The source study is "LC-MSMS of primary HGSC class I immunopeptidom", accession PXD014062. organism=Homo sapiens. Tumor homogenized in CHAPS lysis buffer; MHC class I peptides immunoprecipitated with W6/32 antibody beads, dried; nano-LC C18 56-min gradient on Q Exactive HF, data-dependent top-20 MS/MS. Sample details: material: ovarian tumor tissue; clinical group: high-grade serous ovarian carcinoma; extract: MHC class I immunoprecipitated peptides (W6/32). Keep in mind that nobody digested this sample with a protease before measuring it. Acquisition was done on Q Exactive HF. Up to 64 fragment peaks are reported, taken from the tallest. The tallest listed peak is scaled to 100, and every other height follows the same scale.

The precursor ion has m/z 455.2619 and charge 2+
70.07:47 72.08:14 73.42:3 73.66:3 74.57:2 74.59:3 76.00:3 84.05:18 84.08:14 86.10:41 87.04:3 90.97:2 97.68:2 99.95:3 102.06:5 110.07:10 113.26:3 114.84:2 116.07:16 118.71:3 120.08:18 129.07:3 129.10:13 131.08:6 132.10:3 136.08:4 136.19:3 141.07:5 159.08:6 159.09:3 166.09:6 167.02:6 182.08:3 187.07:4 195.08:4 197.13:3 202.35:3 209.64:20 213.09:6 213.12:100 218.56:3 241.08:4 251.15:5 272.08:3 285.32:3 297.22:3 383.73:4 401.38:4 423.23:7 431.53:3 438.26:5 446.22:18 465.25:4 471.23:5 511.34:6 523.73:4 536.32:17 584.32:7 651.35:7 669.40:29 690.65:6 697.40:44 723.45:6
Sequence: GEAGRLLPP, 98%
Modifications: none
Formula: C40H68N12O12
Calculated mass: 908.5080 Da
Mass error: +1.4 ppm
Explained intensity: 54%
Protein match: Zinc finger HIT domain-containing protein 2 (ZNHIT2, Q9UHR6)
Position in protein: 117-125
Organism: Homo sapiens
Observed mass: 908.509 Da
Order not fixed by the main ion series: G1-E2, A3-R5
Peak assignments:
70.07 47 Imm-P
72.08 14 ?
73.42 3 ?
73.66 3 ?
74.57 2 ?
74.59 3 ?
76.00 3 ?
84.05 18 Imm-E-H2O
84.08 14 ?
86.10 41 Imm-L/I
87.04 3 ?
90.97 2 ?
97.68 2 ?
99.95 3 ?
102.06 5 Imm-E
110.07 10 ?
113.26 3 ?
114.84 2 ?
116.07 16 y1
118.71 3 ?
120.08 18 ?
129.07 3 int(AG)
129.10 13 ?
131.08 6 ?
132.10 3 ?
136.08 4 ?
136.19 3 ?
141.07 5 ?
159.08 6 a2
159.09 3 ?
166.09 6 ?
167.02 6 ?
182.08 3 ?
187.07 4 b2
195.08 4 ?
197.13 3 ?
202.35 3 ?
209.64 20 ?
213.09 6 ?
213.12 100 y2
218.56 3 ?
241.08 4 ?
251.15 5 ?
272.08 3 ?
285.32 3 ?
297.22 3 ?
383.73 4 ?
401.38 4 ?
423.23 7 ?
431.53 3 ?
438.26 5 ?
446.22 18 ?
465.25 4 ?
471.23 5 b5
511.34 6 ?
523.73 4 ?
536.32 17 ?
584.32 7 b6
651.35 7 ?
669.40 29 a7
690.65 6 ?
697.40 44 b7
723.45 6 y7